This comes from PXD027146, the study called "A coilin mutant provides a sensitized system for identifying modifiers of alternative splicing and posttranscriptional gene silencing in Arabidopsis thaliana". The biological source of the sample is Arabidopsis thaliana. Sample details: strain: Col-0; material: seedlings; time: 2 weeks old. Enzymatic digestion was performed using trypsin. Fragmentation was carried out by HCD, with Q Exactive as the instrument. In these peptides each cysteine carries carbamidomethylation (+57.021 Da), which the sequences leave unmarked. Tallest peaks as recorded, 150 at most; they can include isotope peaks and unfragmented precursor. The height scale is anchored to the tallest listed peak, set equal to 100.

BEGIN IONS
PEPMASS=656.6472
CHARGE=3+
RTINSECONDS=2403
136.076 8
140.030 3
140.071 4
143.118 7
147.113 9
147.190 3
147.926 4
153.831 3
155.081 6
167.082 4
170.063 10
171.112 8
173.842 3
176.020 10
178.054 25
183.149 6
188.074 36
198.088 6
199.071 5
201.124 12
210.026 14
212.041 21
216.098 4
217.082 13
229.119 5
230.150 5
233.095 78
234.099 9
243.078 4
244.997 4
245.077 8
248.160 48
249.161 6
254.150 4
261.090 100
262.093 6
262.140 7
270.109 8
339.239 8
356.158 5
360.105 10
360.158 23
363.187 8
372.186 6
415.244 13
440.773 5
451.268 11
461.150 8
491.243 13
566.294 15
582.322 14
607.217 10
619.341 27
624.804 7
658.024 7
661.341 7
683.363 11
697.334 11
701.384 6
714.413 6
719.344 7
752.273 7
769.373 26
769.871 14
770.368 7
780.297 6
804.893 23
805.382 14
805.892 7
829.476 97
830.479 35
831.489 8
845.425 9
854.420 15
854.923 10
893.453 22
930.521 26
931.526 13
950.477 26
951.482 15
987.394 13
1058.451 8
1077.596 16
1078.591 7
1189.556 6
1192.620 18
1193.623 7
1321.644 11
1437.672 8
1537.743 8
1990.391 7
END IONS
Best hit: MEVATDEDFTPIKQDTK, probability 0.99
Molecular formula: C84H134N20O32S; Monoisotopic mass: 1966.9194 Da; Backbone bonds with an ion: 13 of 16; Neutral mass: 1966.920 Da; Order taken from the database: M1-E2, T5-D6, P11-I12
Ion assignments: y1 (147.113) | y2 (248.160) | y3 (363.187) | y4 (491.243) | y5 (619.341) | y7 (829.476) | y7++ (415.244) | y8 (930.521) | y9 (1077.596) | y10 (1192.620) | y11 (1321.644) | y11++ (661.341) | y13 (1537.743) | y13++ (769.373) | y14++ (804.893) | y15++ (854.420) | b2 (261.090) | b3 (360.158) | y2-H2O (230.150) | y6-H2O (714.413) | y15-H2O++ (845.425) | b2-H2O (243.078) | a2 (233.095) | internal-VA-CO (143.118) | internal-VA (171.112) | internal-TD-H2O (199.071) | internal-EV-CO (201.124) | internal-TD (217.082) | internal-EV (229.119) | internal-DE (245.077) | internal-PIK (339.239) | internal-DED (360.105) | internal-KQD (372.186) | internal-TDED (461.150) | internal-PIKQD (582.322) | a2 iso1 (234.099) | y2 iso1 (249.161) | b2 iso1 (262.093) | y13++ iso1 (769.871) | y13++ iso2 (770.368) | y7 iso1 (830.479) | y7 iso2 (831.489) | y15++ iso1 (854.923) | y8 iso1 (931.526) | y9 iso1 (1078.591) | y10 iso1 (1193.623)